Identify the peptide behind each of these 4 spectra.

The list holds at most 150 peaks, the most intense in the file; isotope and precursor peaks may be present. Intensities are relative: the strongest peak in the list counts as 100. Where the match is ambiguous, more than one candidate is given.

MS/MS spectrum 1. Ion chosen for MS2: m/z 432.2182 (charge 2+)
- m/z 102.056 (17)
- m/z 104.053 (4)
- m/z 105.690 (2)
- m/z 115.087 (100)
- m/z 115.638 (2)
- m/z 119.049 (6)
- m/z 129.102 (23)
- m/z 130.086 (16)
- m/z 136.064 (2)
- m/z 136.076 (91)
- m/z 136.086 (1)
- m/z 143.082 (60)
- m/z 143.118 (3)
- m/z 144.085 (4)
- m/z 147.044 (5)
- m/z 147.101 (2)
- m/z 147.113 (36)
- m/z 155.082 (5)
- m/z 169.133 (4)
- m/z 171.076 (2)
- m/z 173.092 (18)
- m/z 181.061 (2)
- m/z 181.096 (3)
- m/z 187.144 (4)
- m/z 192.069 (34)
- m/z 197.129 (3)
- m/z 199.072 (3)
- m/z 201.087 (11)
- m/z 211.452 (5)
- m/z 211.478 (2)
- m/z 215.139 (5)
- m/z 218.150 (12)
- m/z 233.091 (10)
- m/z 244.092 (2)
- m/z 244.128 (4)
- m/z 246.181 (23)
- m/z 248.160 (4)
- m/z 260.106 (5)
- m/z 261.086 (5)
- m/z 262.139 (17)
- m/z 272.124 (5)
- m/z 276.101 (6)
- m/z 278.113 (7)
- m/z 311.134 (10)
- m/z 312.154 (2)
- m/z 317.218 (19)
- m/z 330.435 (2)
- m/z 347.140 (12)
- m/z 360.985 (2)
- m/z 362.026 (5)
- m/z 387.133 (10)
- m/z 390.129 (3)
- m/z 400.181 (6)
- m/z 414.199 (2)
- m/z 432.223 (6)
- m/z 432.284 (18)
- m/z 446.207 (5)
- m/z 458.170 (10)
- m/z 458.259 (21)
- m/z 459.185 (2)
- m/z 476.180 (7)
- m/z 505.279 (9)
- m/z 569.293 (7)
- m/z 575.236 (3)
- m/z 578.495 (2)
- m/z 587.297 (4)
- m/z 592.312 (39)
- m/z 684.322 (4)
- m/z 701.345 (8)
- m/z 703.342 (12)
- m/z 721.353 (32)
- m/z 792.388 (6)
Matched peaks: 115.087 [a2], 143.082 [b2], 592.312 [y6], 147.113 [y1], 721.353 [y7], 129.102 [y1-H2O], 246.181 [y2], 317.218 [y3], 173.092 [AE-CO internal], 102.056 [immonium E], 130.086 [y1-NH3], 347.140 [SGMA internal], 703.342 [y7-H2O], 201.087 [AE internal], 505.279 [y5], 792.388 [y8], 276.101 [SGM internal], 260.106 [GMA internal], 272.124 [b3], 104.053 [immonium M], 244.128 [a3], 144.085 [b2 13C]
First choice: AAESGMAVK (0.99)
Matched intensity: 55%
Cleavages seen: 7 of 8
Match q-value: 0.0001
Order taken from the database: G5-M6

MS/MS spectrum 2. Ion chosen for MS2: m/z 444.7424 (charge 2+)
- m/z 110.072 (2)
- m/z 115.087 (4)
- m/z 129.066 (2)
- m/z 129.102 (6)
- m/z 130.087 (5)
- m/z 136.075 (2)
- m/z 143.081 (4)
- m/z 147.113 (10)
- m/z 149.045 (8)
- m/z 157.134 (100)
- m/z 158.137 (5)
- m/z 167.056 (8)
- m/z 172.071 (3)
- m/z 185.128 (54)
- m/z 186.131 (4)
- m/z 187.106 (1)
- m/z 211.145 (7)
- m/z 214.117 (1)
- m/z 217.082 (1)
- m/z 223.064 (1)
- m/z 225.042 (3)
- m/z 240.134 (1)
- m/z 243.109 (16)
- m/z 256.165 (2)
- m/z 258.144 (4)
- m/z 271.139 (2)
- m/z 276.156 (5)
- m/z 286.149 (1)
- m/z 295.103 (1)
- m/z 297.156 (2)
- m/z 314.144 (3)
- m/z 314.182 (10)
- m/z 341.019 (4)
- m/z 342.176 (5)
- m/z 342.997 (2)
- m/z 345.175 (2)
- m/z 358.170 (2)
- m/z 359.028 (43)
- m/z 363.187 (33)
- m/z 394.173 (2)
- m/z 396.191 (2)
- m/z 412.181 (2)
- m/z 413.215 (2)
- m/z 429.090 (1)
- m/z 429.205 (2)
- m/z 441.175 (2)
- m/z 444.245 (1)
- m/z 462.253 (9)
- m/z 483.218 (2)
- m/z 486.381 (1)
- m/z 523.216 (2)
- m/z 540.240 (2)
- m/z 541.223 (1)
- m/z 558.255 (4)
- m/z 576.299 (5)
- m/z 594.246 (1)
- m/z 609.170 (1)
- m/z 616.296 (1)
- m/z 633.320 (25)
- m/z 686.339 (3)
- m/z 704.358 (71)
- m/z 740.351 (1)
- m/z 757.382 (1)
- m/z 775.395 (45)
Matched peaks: 157.134 [a2], 704.358 [y7], 185.128 [b2], 775.395 [y8], 363.187 [y3], 633.320 [y6], 243.109 [AGN internal], 147.113 [y1], 462.253 [y4], 129.102 [y1-H2O], 276.156 [y2], 342.176 [AGNV internal], 576.299 [y5], 158.137 [a2 13C], 130.087 [y1-NH3], 143.081 [AA internal], 258.144 [y2-H2O], 115.087 [AA-CO internal], 186.131 [b2 13C], 314.144 [AAGN internal], 172.071 [GN internal], 129.066 [AG internal], 345.175 [y3-H2O], 358.170 [GNVS internal], 271.139 [GNV internal], 256.165 [b3], 187.106 [VS internal], 214.117 [NV internal], 616.296 [y6-NH3], 444.245 [y4-H2O], 757.382 [y8-H2O], 217.082 [SE internal]
First choice: LAAGNVSEK (0.99)
Matched intensity: 78%
Cleavages seen: 8 of 8
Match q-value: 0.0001
Order taken from the database: none

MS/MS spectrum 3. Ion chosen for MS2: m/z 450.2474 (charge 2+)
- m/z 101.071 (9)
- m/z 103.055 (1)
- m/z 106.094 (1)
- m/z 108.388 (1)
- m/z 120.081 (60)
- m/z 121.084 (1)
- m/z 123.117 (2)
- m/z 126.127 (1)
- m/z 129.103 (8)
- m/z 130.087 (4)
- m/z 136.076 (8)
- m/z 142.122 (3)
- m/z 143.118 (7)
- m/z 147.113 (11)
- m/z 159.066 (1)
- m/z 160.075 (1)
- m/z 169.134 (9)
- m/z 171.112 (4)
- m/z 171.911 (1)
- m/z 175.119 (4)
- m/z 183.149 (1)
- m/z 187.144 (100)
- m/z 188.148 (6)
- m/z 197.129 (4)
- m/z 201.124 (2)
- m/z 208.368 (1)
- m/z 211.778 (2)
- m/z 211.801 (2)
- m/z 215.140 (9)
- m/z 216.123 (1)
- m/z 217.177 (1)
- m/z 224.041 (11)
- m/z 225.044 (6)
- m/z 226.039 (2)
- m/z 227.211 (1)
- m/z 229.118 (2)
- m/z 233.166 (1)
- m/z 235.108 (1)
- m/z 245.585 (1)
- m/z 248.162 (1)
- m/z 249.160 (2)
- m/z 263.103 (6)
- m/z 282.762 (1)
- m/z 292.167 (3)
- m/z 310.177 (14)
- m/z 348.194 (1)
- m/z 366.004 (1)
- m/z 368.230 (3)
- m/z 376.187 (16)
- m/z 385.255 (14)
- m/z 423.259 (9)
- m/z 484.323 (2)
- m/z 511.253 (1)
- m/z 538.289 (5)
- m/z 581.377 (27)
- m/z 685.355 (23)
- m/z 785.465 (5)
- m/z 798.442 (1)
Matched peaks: 187.144 [a2], 120.081 [immonium F], 685.355 [y5], 376.187 [LFD internal], 310.177 [y2], 147.113 [y1], 215.140 [b2], 423.259 [y3], 129.103 [y1-H2O], 136.076 [immonium Y], 263.103 [FD internal], 188.148 [a2 13C], 538.289 [y4], 130.087 [y1-NH3], 197.129 [b2-H2O], 292.167 [y2-H2O], 201.124 [DL-CO internal], 229.118 [DL internal], 121.084 [immonium F 13C], 235.108 [FD-CO internal], 798.442 [y6]
First choice: TLFDLYK (0.99)
Matched intensity: 69%
Cleavages seen: 6 of 6
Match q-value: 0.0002
Order taken from the database: none

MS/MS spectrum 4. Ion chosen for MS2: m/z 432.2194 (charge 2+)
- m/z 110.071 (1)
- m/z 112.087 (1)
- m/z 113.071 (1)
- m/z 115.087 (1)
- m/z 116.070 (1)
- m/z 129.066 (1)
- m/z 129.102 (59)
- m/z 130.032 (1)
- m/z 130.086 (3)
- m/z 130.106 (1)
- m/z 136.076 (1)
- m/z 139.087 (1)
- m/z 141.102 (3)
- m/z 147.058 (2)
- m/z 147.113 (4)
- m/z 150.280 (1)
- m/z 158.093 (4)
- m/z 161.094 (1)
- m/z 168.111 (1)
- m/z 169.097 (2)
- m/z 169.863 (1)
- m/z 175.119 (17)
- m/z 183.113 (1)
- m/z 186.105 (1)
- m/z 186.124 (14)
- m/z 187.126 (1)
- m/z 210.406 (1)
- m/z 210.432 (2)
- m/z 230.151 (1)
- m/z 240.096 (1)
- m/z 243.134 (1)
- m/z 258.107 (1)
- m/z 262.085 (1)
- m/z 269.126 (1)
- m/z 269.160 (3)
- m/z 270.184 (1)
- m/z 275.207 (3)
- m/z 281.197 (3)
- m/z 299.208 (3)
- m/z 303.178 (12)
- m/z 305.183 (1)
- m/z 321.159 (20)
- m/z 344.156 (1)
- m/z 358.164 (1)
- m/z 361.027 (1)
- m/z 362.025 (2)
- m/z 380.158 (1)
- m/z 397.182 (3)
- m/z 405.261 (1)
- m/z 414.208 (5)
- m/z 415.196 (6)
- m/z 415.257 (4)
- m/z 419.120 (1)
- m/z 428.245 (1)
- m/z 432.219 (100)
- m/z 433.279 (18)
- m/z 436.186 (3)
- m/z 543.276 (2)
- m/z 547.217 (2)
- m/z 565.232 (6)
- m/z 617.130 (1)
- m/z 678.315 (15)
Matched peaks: 432.219 [parent++], 129.102 [y1-H2O], 321.159 [y2], 678.315 [y5], 186.124 [b2], 565.232 [y4], 147.113 [y1], 436.186 [y3], 299.208 [b3], 281.197 [b3-H2O], 130.086 [y1-NH3], 547.217 [y4-H2O], 169.097 [b2-NH3], 543.276 [b5], 358.164 [IED internal], 130.106 [y1-H2O 13C], 187.126 [b2 13C], 419.120 [EDC[+71.0371] internal], 168.111 [b2-H2O]
First choice: GKIEDC[+71.0371]K (0.90)

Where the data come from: The sample was sourced from Bacillus subtilis subsp. subtilis str. 168. Conditions of this sample: strain: 168. Proteins were subjected to digestion with trypsin. Recorded on Q Exactive.